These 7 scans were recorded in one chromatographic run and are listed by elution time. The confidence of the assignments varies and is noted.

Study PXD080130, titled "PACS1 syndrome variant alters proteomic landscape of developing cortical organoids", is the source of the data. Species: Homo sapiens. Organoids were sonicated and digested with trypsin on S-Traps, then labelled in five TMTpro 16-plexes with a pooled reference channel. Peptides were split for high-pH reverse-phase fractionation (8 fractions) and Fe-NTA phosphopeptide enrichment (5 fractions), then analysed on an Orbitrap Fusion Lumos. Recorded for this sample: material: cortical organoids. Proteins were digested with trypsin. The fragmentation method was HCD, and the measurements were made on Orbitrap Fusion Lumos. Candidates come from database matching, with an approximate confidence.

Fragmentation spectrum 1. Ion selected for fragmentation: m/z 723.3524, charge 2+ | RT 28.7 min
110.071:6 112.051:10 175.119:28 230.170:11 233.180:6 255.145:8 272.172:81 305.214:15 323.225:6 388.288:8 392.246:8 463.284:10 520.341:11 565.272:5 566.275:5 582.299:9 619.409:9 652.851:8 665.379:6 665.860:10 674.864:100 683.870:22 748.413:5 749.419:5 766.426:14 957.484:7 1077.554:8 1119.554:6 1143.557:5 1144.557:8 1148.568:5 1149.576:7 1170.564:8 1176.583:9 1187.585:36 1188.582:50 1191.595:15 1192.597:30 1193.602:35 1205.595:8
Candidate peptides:
  (tmtpro)-SATTTPSGS(ph)PR | highly likely, 90%
  (tmtpro)-SATTTPS(ph)GSPR | less likely, 5%
Bonds covered: 6 of 10
Fragment ions (first sequence):
272.172,y2
175.119,y1
305.214,intact tag
766.426,b5
463.284,b2
582.299,y6-H3PO4
392.246,b1
255.145,y2-NH3
665.379,b4
748.413,b5-H2O

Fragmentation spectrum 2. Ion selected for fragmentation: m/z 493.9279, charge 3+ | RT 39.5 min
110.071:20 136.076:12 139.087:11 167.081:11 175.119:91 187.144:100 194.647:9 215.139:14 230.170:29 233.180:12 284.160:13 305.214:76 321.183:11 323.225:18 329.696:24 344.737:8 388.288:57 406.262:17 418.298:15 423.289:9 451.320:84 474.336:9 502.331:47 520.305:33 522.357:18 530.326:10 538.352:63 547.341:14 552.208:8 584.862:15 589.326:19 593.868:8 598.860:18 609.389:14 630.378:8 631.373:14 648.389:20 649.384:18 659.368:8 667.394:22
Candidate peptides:
  (tmtpro)-TNS(ph)PSSAK(tmtpro) | highly likely, 95%
Bonds covered: 5 of 7
Fragment ions:
451.320,y1
305.214,intact tag
520.305,b2
589.326,b3-H3PO4
522.357,y2
406.262,b1
609.389,y3

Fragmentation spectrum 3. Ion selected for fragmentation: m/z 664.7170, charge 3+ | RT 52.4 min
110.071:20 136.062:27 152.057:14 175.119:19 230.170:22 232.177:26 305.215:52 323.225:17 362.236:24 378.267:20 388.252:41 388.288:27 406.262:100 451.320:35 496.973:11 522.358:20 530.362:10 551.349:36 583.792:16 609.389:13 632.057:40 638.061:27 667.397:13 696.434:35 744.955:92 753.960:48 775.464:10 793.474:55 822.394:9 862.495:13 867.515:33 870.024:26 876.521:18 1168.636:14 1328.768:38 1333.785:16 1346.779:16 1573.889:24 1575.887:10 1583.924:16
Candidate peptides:
  (tmtpro)-TPPK(tmtpro)S(ph)PSSAK(tmtpro) | almost certain, 99%
Bonds covered: 5 of 9
Fragment ions:
406.262,b1
744.955,y9-H3PO4^2+
793.474,y5
305.215,intact tag
632.057,precursor-H3PO4^3+
551.349,b5-H3PO4^2+
451.320,y1
378.267,a1
522.358,y2
609.389,y3
862.495,y6-H3PO4
775.464,y5-H2O
530.362,internal PK(tmtpro)

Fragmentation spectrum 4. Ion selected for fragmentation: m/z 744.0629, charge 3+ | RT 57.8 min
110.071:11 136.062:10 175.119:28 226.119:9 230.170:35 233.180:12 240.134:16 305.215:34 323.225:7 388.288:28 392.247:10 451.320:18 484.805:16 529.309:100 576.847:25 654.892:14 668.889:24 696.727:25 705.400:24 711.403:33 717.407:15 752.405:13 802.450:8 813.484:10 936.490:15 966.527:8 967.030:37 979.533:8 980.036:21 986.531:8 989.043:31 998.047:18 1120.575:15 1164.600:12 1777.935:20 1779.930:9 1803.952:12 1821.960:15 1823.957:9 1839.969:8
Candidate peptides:
  (tmtpro)-SGK(tmtpro)SPSPSPTS(ph)PGSLR | more likely than not, 80%
  (tmtpro)-SGK(tmtpro)SPSPSPT(ph)SPGSLR | less likely, 10%
Fragment ions (first sequence):
529.309,y5
305.215,intact tag
711.403,precursor-H3PO4^3+
175.119,y1
576.847,b6^2+
668.889,b8^2+
484.805,b4^2+
1164.600,y12-H3PO4
392.247,b1
802.450,b11-H3PO4^2+

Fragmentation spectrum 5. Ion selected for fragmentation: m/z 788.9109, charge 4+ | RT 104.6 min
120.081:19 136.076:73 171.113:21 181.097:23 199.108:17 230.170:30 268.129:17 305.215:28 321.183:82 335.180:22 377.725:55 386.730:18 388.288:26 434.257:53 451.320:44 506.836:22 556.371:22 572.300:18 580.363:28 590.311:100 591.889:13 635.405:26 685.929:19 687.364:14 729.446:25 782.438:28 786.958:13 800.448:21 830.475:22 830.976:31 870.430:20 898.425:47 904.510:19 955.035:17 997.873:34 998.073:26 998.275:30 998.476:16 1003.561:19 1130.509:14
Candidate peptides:
  (tmtpro)-ESS(ph)PLYSPTFSDSTSAVK(tmtpro)EK(tmtpro) | highly likely, 85%
  (tmtpro)-ES(ph)SPLYSPTFSDSTSAVK(tmtpro)EK(tmtpro) | less likely, 10%
Bonds covered: 12 of 19
Fragment ions (first sequence):
590.311,b3-H3PO4
136.076,Imm-Y
434.257,b1
898.425,b5
451.320,y1
830.976,y10^2+ 13C
580.363,y2
305.215,intact tag
635.405,y6^2+
729.446,y8^2+
181.097,internal PT-H2O
556.371,y4^2+
506.836,y3^2+
830.475,y10^2+
171.113,internal AV
800.448,b5-H3PO4
870.430,a5
685.929,y7^2+
120.081,Imm-F
199.108,internal PT
687.364,b4-H3PO4
1130.509,b7-H2O
591.889,y5^2+
786.958,y9^2+

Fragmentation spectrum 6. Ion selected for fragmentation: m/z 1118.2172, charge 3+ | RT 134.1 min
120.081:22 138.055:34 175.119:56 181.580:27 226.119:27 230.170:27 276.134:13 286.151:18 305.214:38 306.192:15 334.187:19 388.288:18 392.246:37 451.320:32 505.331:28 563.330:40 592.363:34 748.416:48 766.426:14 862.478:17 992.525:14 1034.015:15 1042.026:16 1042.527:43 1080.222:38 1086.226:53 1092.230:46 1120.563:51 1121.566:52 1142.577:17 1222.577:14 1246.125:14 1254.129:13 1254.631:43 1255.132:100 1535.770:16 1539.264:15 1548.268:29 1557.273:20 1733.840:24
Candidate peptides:
  (tmtpro)-SLSSS(ph)PQAQPPRPAELSDEEVAELFQR | more likely than not, 70%
  (tmtpro)-SLSS(ph)SPQAQPPRPAELSDEEVAELFQR | less likely, 15%
  other | less likely, 15%
Fragment ions (first sequence):
175.119,y1
1121.566,y9 13C
1120.563,y9
748.416,b5-H3PO4
563.330,y4
305.214,intact tag
392.246,b1
592.363,b3
505.331,b2
120.081,Imm-F
286.151,y2-NH3
862.478,y7
1042.026,y18^2+
1254.129,y22^2+

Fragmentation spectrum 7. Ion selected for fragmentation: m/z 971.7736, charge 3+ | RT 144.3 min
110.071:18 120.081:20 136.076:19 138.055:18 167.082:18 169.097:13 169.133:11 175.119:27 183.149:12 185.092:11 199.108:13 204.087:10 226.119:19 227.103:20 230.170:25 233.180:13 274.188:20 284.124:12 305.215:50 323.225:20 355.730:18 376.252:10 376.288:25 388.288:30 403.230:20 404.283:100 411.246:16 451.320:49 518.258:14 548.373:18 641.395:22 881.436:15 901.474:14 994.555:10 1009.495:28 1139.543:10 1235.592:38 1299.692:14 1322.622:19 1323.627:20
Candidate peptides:
  (tmtpro)-VPAS(ph)PTLS(ph)SSAESPEGASLYDEVR | less likely, 20%
  (tmtpro)-VPAS(ph)PTLSSS(ph)AESPEGASLYDEVR | less likely, 20%
  (tmtpro)-VPAS(ph)PTLSS(ph)SAESPEGASLYDEVR | less likely, 20%
  (tmtpro)-VPAS(ph)PT(ph)LSSSAESPEGASLYDEVR | less likely, 10%
  other | less likely, 30%
Fragment ions (first sequence):
404.283,b1
305.215,intact tag
1235.592,y11
1009.495,y9
175.119,y1
376.288,a1
641.395,b4-H3PO4
274.188,y2
1323.627,y12 13C
403.230,y3
227.103,internal PE
1322.622,y12
136.076,Imm-Y
167.082,internal SP-H2O
881.436,y7
518.258,y4
169.097,internal PA
199.108,internal PT
284.124,internal PEG
185.092,internal SP